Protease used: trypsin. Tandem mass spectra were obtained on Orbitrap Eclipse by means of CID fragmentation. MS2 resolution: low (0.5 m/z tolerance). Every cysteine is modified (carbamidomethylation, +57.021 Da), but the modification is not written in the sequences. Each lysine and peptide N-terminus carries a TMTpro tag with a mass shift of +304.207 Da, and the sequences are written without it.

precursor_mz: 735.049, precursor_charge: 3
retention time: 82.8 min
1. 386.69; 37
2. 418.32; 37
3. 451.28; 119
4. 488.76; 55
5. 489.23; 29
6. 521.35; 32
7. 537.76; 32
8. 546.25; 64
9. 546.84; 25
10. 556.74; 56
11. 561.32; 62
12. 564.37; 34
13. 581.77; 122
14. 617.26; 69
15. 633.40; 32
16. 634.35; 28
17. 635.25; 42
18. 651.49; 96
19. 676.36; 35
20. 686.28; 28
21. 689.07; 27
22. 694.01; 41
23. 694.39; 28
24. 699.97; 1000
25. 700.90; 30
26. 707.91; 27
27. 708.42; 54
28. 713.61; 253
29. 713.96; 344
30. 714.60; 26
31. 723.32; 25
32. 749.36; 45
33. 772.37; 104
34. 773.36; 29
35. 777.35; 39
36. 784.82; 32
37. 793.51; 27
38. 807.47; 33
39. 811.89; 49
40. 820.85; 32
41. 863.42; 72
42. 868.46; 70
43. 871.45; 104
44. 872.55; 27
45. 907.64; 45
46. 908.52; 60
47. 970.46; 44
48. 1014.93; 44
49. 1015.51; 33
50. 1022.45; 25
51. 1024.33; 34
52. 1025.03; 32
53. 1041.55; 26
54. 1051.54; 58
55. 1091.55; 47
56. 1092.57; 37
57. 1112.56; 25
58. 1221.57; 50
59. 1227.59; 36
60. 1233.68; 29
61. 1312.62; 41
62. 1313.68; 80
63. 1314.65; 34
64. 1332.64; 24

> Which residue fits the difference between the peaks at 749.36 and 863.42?
The spacing of 114.06 matches asparagine (N), whose residue mass is 114.04.

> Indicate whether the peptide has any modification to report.
Yes. Modification list: oxidation on M13.

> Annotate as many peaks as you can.
  635.25 y5
  772.37 y6
  871.45 y7
  970.46 y8
  1041.55 y9
  1112.56 y10
  556.74 y10 2+
  1227.59 y11
  749.36 b4
  863.42 b5
  1091.55 b7
  581.77 b8 2+
  1233.68 b9
  1332.64 b10
  773.36 y6 iso1
  872.55 y7 iso1
  1092.57 b7 iso1

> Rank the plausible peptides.
* ESIDNIDAAVVHM(+15.99)LAER, probability 99%

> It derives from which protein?
Chorismate mutase (J4032_25980, A0ABY3WQS6), residues 22 to 38; number of other genes with the same peptide: 1.

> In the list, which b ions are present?
b4, b5, b7, b8, b9 and b10.

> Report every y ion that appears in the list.
y5, y6, y7, y8, y9, y10 and y11.

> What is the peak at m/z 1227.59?
The peak at m/z 1227.59 is y11: the last 11 residues (DAAVVHMLAER), charge 1+.